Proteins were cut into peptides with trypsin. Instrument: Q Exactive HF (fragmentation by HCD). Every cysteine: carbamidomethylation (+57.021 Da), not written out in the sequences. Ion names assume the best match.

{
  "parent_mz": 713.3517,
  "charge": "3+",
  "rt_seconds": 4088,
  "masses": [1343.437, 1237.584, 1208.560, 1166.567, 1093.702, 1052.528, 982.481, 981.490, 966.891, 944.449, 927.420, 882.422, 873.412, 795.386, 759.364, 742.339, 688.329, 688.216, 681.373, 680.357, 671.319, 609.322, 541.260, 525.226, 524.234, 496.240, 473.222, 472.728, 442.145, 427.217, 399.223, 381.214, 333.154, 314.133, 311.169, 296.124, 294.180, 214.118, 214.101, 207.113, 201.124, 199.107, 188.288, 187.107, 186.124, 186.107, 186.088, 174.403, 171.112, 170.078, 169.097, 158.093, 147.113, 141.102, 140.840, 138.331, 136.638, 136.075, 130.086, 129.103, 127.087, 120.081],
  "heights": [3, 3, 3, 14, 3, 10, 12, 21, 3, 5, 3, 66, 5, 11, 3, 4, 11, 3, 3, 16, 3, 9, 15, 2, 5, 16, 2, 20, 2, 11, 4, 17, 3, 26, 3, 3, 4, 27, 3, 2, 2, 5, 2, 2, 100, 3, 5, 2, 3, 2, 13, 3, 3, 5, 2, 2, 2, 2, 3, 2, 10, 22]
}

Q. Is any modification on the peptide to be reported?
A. No, nothing to report.

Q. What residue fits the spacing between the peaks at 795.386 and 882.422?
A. The peaks are 87.036 apart, matching serine (S) with residue mass 87.032.

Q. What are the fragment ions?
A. 147.11 is y1+ +K, 294.18 is y2+ +F, 381.21 is y3+ +S, 496.24 is y4+ +D, 609.32 is y5+ +L, 680.36 is y6+ +A, 795.39 is y7+ +D, 882.42 is y8+ +S, 981.49 is y9+ +V, 1052.53 is y10+ +A, 1166.57 is y11+ +N, 1237.58 is y12+ +A, 214.12 is b2+ +NV, 311.17 is b3+ +P, 129.10 is y1-H2O+, 130.09 is y1-NH3+, 186.12 is a2+, 158.09 is internal AN-CO, 169.10 is internal VS-H2O, 171.11 is internal AV, 186.09 is internal AN, 187.11 is internal VS, 199.11 is internal PT, 296.12 is internal PTD-H2O, 314.13 is internal PTD, 333.15 is internal NFA, 427.22 is internal PTDI, 541.26 is internal PTDIN, 688.33 is internal PTDINF, 120.08 is Imm-F

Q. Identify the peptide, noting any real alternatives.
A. NVPTDINFANAVSDALDSFK
Match confidence: 99%
Could also be: n/a

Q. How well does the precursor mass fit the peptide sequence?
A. Calculated m/z: 713.3515; error: +0.2 ppm.